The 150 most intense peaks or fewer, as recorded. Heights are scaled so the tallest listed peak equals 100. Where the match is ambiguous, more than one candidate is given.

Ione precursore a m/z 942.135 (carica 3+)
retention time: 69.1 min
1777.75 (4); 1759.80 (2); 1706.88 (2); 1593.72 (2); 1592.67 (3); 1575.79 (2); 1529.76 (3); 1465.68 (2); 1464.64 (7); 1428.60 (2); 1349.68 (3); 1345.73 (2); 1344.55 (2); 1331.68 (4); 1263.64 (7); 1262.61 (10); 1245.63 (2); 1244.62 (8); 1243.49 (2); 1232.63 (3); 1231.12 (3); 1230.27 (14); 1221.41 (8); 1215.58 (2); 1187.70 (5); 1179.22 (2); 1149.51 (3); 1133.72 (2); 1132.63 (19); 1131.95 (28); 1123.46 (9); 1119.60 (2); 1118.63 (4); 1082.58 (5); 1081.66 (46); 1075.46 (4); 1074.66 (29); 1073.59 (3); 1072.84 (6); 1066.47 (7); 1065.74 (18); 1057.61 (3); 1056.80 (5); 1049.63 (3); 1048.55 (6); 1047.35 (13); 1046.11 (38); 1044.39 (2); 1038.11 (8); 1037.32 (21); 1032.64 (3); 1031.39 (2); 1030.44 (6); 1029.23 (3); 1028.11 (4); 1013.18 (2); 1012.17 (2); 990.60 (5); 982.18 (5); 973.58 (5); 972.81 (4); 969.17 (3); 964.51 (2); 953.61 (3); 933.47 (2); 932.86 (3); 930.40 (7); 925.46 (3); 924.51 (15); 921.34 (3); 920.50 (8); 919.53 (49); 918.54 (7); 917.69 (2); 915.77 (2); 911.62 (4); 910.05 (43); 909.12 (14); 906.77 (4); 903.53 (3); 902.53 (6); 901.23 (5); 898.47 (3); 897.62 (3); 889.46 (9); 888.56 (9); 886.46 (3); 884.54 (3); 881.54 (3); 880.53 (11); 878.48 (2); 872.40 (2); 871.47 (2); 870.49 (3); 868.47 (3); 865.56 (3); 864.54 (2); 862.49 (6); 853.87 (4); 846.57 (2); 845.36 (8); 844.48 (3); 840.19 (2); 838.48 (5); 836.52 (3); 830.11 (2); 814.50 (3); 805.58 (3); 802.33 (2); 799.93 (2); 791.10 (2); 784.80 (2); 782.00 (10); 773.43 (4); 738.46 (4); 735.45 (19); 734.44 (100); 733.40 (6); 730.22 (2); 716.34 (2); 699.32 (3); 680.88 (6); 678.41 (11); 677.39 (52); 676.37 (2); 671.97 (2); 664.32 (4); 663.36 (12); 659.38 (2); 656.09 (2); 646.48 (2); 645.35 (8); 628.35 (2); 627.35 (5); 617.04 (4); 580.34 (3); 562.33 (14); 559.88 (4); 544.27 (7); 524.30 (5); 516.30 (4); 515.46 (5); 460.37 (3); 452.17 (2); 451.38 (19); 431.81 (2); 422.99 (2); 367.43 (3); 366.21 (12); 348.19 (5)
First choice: EHVPVTPQC[+57.0215]TLSDQNAQGQGPEK[+304.2071] (99%)
Modifications: carbamidomethylation on C9 and a TMTpro tag on K23 | Formula: C112[13C]7H191N33[15N]2O42S | Monoisotopic mass: 2823.3782 Da | Intensity explained: 60% | Bond coverage: 17 of 22 | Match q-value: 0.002 | Protein match: Tyrosine-protein phosphatase non-receptor type 13 (PTPN13, Q12923) | Protein's organism: Homo sapiens | Stretches of unproven order: E1-V3, P4-V5, P7-Q8, C9-T10
Assignments:
734.44 → y4
677.39 → y3
919.53 → y6
1081.66 → y17++
1046.11 → b19++
1074.66 → b20++
1131.95 → y18++
1037.32 → b19-H2O++ or b19-NH3++
735.45 → y4 isotope
451.38 → y1
1065.74 → b20-H2O++
1230.27 → y20++
562.33 → b5
663.36 → b6
366.21 → b3
880.53 → b16-H2O++ or y14-NH3++
678.41 → y3 isotope
782.00 → y12++
1262.61 → b11
888.56 → b8
645.35 → b6-H2O
920.50 → y6 isotope
1244.62 → b11-H2O
1464.64 → b13
544.27 → b5-H2O
1263.64 → b11 isotope
862.49 → y5
902.53 → y6-NH3
838.48 → y13++
348.19 → b3-H2O
1777.75 → b16
664.32 → b6 isotope
1331.68 → b12-H2O
738.46 → y11++
853.87 → b15++
1118.63 → y8
870.49 → b8-H2O
580.34 → y2
1349.68 → b12
844.48 → y5-H2O
1149.51 → b10
1232.63 → y9
903.53 → y6-NH3 isotope
1592.67 → b14
1119.60 → y8 isotope
1465.68 → b13 isotope
1706.88 → b15
646.48 → b6-H2O isotope
1593.72 → b14 isotope

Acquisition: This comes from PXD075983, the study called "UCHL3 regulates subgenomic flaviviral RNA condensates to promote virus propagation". The sample derives from Homo sapiens. Biotin-labelled proteins captured on streptavidin magnetic beads, eluted by boiling, digested, TMT labelled, peptides fractionated; LC-MS/MS on Q Exactive Orbitrap. Recorded for this sample: strain: HEK293; material: streptavidin pulldown of cell lysate; extract: biotinylated proteins (BASU proximity labelling, streptavidin enrichment); mixed conditions: ZIKV sfRNA-BoxB or control RNA motif, Zika virus or mock infection. Digestion: trypsin. Mass spectrometer: Q Exactive HF. Fragmentation method: CID. MS2 resolution: low (0.5 m/z tolerance).